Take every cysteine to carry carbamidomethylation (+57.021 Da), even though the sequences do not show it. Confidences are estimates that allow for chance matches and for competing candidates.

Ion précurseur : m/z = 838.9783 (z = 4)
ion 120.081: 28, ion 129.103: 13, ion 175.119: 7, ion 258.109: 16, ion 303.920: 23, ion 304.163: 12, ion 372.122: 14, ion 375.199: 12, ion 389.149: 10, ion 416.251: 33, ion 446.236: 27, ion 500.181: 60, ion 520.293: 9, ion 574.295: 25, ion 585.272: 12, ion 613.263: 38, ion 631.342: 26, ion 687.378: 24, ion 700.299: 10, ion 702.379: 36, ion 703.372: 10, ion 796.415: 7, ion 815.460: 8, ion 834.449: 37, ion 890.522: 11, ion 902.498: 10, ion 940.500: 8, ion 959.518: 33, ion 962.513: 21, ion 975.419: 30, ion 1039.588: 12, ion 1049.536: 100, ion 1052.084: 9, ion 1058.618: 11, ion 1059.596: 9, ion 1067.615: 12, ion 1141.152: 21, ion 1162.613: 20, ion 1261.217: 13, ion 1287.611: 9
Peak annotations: {"y4+": 416.251, "y6+": 631.342, "y7+": 702.379, "y8+": 815.460, "y9+": 902.498, "y10+": 959.518, "b10+": 1039.588, "b10++": 520.293, "b17++": 890.522, "b21++": 1067.615, "b22++": 1141.152, "y1-H2O+": 129.103, "b21-H2O++": 1058.618, "b25-NH3++": 1261.217, "imm. F": 120.081}
Peptide call: ASKPTLNEVVIVSAIRTPIGSFLGSLASQPATK
Reliability: probable, 90%
Mods: none
Chemical formula: C150H254N40O46
Calculated mass: 3351.8766 Da
Bond coverage: 10 of 32
Protein match: Acetyl-CoA acetyltransferase, mitochondrial (Acat1, Q8QZT1)
Neutral mass: 3351.884 Da
Residues the ladder does not order: A1-V10, I11-T17, P18-S21, S28-Q29, P30-K33

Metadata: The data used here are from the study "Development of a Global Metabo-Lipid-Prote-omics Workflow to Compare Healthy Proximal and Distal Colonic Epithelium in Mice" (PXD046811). Material from Mus musculus was analysed. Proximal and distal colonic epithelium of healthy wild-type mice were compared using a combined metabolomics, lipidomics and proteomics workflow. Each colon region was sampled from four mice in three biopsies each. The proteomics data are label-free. The sample: genotype: wild type; health: healthy. The proteins underwent trypsin digestion. Peptides were fragmented with HCD and the spectra were recorded on Q Exactive HF-X.